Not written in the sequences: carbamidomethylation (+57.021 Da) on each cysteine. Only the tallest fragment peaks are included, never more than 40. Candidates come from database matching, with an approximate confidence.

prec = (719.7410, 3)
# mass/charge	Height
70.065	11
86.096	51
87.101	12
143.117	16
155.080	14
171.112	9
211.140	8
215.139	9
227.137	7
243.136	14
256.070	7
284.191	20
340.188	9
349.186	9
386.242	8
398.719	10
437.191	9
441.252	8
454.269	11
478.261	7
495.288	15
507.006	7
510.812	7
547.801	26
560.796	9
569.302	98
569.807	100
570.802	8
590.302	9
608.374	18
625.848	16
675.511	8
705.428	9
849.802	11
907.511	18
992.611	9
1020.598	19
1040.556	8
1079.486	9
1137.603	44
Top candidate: GILEPGLNIIPPFVSK[+43.0058]TYR
Confidence: 35%
Other contenders: other - 65%
Matched peaks:
| m/z | ion |
|---|---|
| 70.065 | P immonium |
| 86.096 | L/I immonium |
| 143.117 | a2 |
| 155.080 | internal PG |
| 171.112 | b2 |
| 284.191 | b3 |
| 340.188 | internal LEP |
| 349.186 | y5++ |
| 398.719 | y6++ |
| 441.252 | internal PPFV |
| 495.288 | internal PGLNI |
| 560.796 | y9-NH3++ |
| 569.302 | y9++ |
| 569.807 | y9++ M+1 |
| 608.374 | internal PGLNII |
| 625.848 | y10++ |
| 907.511 | b9 |
| 992.611 | a10 |
| 1020.598 | b10 |
| 1040.556 | y8 |
| 1137.603 | y9 |

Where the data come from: organism=Haloferax mediterranei ATCC 33500. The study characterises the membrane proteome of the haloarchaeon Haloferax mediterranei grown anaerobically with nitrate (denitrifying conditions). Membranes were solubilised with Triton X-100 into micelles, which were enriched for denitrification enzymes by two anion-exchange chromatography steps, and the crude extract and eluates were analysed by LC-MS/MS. Sample details: strain: R-4 (ATCC 33500); material: membrane fraction (detergent micelles); genotype: wild type; treatment: anaerobic with 50 mM nitrate (denitrifying); time: 6 days anaerobic incubation; medium: 20% salt water with 0.5% yeast extract; extract: Triton X-100 solubilised membrane proteins; method: reversed-phase peptide LC, positive ESI QTOF, Auto MS/MS. Protease: trypsin. Peptides were fragmented with CID.